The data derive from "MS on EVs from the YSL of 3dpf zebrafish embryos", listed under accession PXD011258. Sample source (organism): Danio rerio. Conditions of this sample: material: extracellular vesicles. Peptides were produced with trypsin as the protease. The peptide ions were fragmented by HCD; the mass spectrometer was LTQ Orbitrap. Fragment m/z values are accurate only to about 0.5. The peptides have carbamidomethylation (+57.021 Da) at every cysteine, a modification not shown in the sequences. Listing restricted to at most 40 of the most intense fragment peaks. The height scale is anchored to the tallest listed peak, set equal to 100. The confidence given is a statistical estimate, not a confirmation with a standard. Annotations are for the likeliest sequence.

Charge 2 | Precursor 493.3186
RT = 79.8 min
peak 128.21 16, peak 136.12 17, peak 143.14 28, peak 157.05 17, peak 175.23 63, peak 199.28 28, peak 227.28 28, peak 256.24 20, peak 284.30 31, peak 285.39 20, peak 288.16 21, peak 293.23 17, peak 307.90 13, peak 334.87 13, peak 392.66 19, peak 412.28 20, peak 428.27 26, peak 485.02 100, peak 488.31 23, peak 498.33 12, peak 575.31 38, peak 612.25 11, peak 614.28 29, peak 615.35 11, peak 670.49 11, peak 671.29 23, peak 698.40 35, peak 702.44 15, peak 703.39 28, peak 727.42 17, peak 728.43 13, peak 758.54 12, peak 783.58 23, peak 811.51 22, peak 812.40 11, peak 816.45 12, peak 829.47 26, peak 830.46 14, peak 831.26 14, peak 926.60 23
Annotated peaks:
y1-H2O: 157.05
y1: 175.23
b5-H2O^2+: 284.30
y2: 288.16
b4: 488.31
y4: 498.33
b6: 698.40
y6: 758.54
b7: 811.51
b7 isotope: 812.40
y7: 829.47
y7 isotope: 830.46
Likeliest peptide: RAFLPILR, very strong, 99%
PTMs: none
Molecular formula: C47H80N14O9
Monoisotopic mass: 984.6233 Da
Intensity explained: 31%
Cleavages seen: 5 of 7
Organism: Danio rerio
Neutral mass: 984.623 Da